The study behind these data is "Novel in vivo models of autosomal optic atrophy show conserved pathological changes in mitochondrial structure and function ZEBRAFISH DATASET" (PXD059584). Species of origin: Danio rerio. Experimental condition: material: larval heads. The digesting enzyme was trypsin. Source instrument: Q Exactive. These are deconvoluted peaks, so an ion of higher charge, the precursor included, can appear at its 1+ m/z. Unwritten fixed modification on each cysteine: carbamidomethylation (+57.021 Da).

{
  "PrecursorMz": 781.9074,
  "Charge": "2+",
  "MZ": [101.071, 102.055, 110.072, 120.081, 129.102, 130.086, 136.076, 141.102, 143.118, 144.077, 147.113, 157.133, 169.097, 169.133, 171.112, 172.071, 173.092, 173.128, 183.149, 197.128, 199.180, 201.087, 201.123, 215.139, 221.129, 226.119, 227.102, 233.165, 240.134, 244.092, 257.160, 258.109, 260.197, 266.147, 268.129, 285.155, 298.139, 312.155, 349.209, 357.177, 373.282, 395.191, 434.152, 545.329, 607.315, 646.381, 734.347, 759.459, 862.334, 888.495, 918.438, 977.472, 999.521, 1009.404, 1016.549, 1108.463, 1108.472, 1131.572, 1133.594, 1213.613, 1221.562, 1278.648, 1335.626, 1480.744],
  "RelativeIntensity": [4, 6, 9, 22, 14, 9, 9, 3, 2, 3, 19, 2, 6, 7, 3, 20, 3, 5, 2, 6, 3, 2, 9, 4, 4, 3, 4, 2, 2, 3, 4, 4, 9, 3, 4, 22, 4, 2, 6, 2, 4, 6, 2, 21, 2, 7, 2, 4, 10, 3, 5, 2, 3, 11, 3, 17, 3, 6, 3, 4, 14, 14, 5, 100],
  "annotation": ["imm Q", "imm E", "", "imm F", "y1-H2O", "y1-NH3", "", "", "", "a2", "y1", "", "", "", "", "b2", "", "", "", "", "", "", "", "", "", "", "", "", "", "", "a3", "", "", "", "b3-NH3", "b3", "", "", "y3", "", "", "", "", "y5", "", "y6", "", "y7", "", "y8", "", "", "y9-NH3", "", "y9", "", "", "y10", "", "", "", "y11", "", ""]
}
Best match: NGIFDQEITPVTTK
Confidence in the match: very high
Could also be: nothing close
Modifications: none
Formula: C69H111N17O24
Calculated monoisotopic mass: 1561.7988 Da
Mass error: +0.9 ppm
Bonds covered: 10 of 13
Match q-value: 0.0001
Organism: Danio rerio
Neutral mass: 1561.800 Da
Order not fixed by the main ion series: N1-G2, P10-V11